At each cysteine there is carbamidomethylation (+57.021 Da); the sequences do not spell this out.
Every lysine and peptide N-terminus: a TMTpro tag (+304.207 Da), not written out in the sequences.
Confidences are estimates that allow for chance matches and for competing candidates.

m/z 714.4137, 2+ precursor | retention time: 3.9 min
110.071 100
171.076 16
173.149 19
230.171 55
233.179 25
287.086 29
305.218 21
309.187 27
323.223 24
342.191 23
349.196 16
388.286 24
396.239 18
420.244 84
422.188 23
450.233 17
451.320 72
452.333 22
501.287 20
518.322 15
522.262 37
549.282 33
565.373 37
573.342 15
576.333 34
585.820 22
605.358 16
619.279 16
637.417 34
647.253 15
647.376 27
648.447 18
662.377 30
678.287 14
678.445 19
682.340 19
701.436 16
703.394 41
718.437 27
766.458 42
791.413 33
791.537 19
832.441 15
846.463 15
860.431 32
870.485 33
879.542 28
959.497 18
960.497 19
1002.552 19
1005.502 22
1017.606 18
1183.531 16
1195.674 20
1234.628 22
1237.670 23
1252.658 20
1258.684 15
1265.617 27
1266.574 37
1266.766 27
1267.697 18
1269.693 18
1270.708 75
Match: DEIESVK [95%]
Mods: only the fixed ones | Theoretical neutral mass: 1426.8165 Da | Precursor error: -2.5 ppm | Intensity explained: 24% | Cleavages seen: 5 of 6 | Species: Homo sapiens | Neutral mass: 1426.813 Da | Order not shown by the fragments: S5-V6
Matched peaks: y_1 = 451.32 | y_3 = 637.42 | y_4 = 766.46 | y_5 = 879.54 | b_1 = 420.24 | b_2 = 549.28 | b_3 = 662.38 | b_4 = 791.41 | b_5-H2O = 860.43 | b_6-H2O = 959.50 | b_6-H2O isotope = 960.50

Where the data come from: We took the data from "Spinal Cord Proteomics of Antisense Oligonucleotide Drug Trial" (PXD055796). Sample from Homo sapiens. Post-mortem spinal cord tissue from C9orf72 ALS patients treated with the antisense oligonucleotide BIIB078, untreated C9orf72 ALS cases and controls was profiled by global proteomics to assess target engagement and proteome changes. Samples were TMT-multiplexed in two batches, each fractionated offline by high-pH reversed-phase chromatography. Experimental condition: run type: fraction series; material: spinal cord tissue; extract: high-pH reversed-phase peptide fraction; fraction: 49. The proteins had been digested by trypsin. Precursors were fragmented using HCD; instrument: Orbitrap Astral.